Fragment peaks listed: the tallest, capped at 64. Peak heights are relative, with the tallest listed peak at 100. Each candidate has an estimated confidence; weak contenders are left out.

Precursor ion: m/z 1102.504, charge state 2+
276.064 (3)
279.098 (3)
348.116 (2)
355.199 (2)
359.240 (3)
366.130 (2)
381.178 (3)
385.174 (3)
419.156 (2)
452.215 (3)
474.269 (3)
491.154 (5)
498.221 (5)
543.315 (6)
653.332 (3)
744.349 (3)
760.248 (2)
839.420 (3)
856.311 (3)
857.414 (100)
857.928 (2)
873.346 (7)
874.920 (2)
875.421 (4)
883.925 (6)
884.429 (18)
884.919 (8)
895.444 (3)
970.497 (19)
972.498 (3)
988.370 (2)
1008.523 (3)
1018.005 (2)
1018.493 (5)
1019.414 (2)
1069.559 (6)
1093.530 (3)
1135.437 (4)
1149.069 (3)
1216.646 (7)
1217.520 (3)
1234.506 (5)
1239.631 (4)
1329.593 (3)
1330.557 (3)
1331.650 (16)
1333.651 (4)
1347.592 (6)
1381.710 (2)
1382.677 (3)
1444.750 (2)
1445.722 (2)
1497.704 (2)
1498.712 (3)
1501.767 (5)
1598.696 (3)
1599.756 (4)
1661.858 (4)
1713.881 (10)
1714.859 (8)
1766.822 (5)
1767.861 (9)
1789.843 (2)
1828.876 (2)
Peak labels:
y3+: 359.240
y4+: 474.269
y8+: 857.414
y9+: 970.497
y10+: 1069.559
y12+: 1331.650
y13+: 1444.750
y14+: 1501.767
y17+: 1828.876
b4+: 491.154
b8+: 873.346
b9+: 988.370
b10+: 1135.437
b11+: 1234.506
b12+: 1347.592
y15-NH3+: 1599.756
b8-NH3+: 856.311
b12-NH3+: 1330.557
b15-NH3+: 1598.696
int C(cam)D: 276.064
int PDGID: 498.221
Likeliest peptide: TNC(cam)DPDGIDFVIPGNDDAIR
Probability: 99%
Modified residues: carbamidomethylation on C3 | Calculated monoisotopic mass: 2202.9852 Da | Matched intensity: 55% | Cleavages seen: 11 of 19 | Protein: Small ribosomal subunit protein uS2 (rpsB, Q1D1H9) | Residues: 192-211 | Observed mass: 2202.993 Da | Specificity: one end was not made by the enzyme

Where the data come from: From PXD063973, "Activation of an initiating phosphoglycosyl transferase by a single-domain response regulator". The specimen is from Myxococcus xanthus DK 1622. Sample conditions: strain: DK1622 background; material: cells. Enzymatic digestion was performed using trypsin. Measured on Orbitrap Exploris 480 (HCD).